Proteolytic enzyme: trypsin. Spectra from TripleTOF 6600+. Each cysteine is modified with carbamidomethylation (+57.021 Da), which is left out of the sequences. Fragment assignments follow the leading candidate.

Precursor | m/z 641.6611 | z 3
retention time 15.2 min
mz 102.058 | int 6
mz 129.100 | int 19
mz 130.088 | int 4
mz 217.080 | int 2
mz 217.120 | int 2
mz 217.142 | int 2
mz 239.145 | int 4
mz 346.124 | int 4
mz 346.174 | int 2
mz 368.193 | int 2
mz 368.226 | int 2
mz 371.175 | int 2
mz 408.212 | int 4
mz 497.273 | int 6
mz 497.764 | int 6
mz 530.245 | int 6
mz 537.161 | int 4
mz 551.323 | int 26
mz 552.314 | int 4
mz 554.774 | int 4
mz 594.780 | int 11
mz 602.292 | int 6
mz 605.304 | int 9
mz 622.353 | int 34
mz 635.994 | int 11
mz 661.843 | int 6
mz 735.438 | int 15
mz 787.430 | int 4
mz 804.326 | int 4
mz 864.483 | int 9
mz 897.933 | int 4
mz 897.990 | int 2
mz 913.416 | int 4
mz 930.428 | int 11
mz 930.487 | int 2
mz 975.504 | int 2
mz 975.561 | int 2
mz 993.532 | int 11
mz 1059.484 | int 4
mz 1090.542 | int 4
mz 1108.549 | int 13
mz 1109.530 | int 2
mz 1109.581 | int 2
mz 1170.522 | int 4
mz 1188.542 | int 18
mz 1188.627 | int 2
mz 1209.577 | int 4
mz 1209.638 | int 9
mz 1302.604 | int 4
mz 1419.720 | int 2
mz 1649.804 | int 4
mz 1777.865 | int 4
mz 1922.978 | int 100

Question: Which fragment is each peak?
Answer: y4 (551.323), y5 (622.353), y6 (735.438), y6^2 (368.226), y7 (864.483), y8 (993.532), y8^2 (497.273), y9 (1108.549), y9^2 (554.774), y10 (1209.577), y10^2 (605.304), y11^2 (661.843), y15^2 (897.933), b7^2 (408.212), b9 (1059.484), b9^2 (530.245), b10 (1188.542), b10^2 (594.780), y1-NH3 (130.088), y8-H2O (975.504), y9-H2O (1090.542), y12-H2O (1419.720), y14-NH3 (1649.804), y15-NH3 (1777.865), b3-NH3 (368.193), b8-NH3 (913.416), b10-H2O (1170.522), parent-NH3^3 (635.994), parent (1922.978), TD internal (217.080), TDE internal (346.124)

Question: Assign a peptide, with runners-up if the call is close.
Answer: KQQTDLTDEELAFKEK, probability 0.99

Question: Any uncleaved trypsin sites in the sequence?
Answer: It contains 2, located after K1 and K14.